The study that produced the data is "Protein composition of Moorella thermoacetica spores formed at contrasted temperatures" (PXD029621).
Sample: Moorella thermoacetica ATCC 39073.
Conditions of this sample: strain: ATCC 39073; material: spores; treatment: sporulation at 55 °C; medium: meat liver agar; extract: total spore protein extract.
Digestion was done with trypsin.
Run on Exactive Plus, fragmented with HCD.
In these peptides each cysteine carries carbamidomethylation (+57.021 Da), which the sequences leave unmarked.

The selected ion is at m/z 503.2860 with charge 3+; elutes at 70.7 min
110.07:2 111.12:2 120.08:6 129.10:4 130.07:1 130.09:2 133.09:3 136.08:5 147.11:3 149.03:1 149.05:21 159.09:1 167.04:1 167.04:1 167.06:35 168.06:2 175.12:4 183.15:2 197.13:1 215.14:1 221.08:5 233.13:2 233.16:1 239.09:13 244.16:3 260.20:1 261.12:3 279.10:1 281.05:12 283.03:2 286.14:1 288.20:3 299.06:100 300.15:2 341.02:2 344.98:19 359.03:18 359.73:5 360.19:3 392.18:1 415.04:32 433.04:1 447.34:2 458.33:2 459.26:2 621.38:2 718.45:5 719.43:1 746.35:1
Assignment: ELYDLGVPYVVIK
Confidence in the match: 0.90
Modifications: none; Formula: C73H114N14O20; Precursor error: +1.8 ppm; Share of listed intensity explained: 6%; Backbone bonds with an ion: 3 of 12; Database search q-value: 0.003; Measured neutral mass: 1506.836 Da; Stretches of unproven order: E1-V7, P8-V11
Ion assignments: 147.11 is y1+ +K, 260.20 is y2+ +I, 718.45 is y6+, 359.73 is y6++, 130.09 is y1-NH3+, 215.14 is a2+, 136.08 is imm(Y)